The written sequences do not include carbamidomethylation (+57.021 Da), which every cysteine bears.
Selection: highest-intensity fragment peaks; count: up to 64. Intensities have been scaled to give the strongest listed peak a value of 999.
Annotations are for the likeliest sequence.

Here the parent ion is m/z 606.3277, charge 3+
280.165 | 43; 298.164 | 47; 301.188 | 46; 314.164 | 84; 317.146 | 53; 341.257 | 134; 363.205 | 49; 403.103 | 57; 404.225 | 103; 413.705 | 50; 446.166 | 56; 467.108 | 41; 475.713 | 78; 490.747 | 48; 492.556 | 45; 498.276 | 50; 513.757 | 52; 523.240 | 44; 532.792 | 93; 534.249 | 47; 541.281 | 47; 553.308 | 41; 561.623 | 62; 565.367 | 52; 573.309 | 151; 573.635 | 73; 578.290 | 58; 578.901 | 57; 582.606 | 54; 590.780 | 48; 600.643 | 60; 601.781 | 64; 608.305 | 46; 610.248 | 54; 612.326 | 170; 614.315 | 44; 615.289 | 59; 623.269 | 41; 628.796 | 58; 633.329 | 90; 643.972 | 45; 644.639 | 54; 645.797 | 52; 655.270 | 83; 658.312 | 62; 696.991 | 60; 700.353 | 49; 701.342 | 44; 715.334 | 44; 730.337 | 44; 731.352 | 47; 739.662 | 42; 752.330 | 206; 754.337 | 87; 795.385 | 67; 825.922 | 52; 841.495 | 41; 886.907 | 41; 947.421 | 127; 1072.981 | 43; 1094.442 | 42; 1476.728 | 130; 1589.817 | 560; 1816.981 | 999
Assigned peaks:
404.225 y4
541.281 y5 +H
612.326 y6 +A
363.205 y7²⁺ +I
1476.728 y13
1589.817 y14 +L
573.309 y15³⁺ +K
341.257 b3 +VKL
608.305 y11-H2O²⁺
730.337 y13-NH3²⁺
600.643 p-NH3³⁺
1816.981 p
Interpretation: VKLENEHEIIAHTAGR
Estimated confidence: fairly high, 90%
Alternatives: none close
PTMs: none
Chemical formula: C78H129N25O25
Calculated mass: 1815.9591 Da
Error: +1.2 ppm
Bond coverage: 7 of 15
Source protein: Translation initiation factor IF-1 (infA, P0C108)
Species: Brucella abortus
Observed mass: 1815.961 Da
Order not shown by the fragments: E4-I9, T13-R16

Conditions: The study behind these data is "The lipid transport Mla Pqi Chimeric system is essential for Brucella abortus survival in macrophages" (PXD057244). The biological source of the sample is Brucella abortus. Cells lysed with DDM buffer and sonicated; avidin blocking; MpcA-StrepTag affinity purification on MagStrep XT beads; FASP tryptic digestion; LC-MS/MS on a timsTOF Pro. Proteins were digested with trypsin. The instrument used was timsTOF Pro.